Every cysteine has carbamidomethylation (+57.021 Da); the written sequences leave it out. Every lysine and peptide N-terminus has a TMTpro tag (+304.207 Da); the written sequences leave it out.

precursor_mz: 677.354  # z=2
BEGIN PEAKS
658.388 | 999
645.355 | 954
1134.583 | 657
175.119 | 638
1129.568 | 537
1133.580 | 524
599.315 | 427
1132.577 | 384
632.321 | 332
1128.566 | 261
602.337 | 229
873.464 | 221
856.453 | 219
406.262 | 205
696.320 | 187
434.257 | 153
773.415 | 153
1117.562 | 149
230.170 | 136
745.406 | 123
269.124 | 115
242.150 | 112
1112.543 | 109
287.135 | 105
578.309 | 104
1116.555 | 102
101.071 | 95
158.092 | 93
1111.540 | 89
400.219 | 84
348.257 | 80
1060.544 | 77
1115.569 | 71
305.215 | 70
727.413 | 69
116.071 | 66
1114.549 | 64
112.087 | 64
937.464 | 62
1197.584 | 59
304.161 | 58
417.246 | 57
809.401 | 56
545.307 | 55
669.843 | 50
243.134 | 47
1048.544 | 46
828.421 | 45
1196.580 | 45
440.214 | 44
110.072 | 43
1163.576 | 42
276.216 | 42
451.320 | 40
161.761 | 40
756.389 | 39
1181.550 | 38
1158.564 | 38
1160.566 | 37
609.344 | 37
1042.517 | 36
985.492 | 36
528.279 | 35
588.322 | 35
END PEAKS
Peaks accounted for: y1 (175.119), y2 (304.161), y3 (417.246), y4 (545.307), y5 (658.388), y6 (773.415), b1 (434.257), b3 (696.320), b4 (809.401), b5 (937.464), y1-17 (158.092), y2-17 (287.135), y3-17 (400.219), y4-17 (528.279), y6-17 (756.389), y7-64 (856.453), b3-64 (632.321), b4-64 (745.406), b5-64 (873.464), a1 (406.262), prec-64(2+) (645.355), imm. Q (101.071), imm. R-17 (112.087), whole tag (305.215)
Hits:
1. EM(ox)DLQIER [0.99]
Mods: oxidation on M2
Molecular formula: C50[13C]7H97N13[15N]2O20S
Matched intensity: 49%
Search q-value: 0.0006
Source protein: Protein phosphatase 1H (PPM1H, Q9ULR3)
Position in protein: 251-258
Taxon: Homo sapiens
Neutral mass: 1352.693 Da

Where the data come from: Sample organism: Homo sapiens. Recorded for this sample: strain: PC3; fraction: 18. Digest: trypsin. Instrument used: Q Exactive. Fragmentation used: HCD.